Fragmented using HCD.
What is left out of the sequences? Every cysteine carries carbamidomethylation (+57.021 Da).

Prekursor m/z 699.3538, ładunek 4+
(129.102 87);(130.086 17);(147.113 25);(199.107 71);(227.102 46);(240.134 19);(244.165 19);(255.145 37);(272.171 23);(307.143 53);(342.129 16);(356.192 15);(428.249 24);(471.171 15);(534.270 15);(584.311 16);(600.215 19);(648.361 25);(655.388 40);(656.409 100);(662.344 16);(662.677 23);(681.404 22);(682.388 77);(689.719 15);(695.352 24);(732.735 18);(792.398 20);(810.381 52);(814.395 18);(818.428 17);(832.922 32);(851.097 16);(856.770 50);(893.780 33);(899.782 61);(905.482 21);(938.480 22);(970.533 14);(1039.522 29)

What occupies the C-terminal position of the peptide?
That is lysine (K).

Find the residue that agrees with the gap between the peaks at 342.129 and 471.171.
Subtraction gives 129.042, which matches the residue mass of glutamate (E) (129.043).

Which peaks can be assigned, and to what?
129.102 y1-H2O; 199.107 a2; 899.782 y21(3+); 307.143 y2; 810.381 y6; 856.770 y20(3+); 227.102 b2; 832.922 y13-NH3(2+); 1039.522 y8; 648.361 y10(2+); 147.113 y1; 662.677 b16(3+) M+1; 938.480 y7; 905.482 y14(2+); 792.398 b19(3+); 600.215 b5; 814.395 b13(2+); 818.428 y19(3+); 130.086 y1-NH3; 342.129 b3; 584.311 y9(2+); 662.344 b16(3+); 534.270 y4; 471.171 b4

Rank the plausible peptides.
PEDEEEKKKQEEKKTKFENLCK
Estimated confidence: 0.99

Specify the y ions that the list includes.
y1, y2, y4, y6, y7, y8, y9, y10, y14, y19, y20 and y21.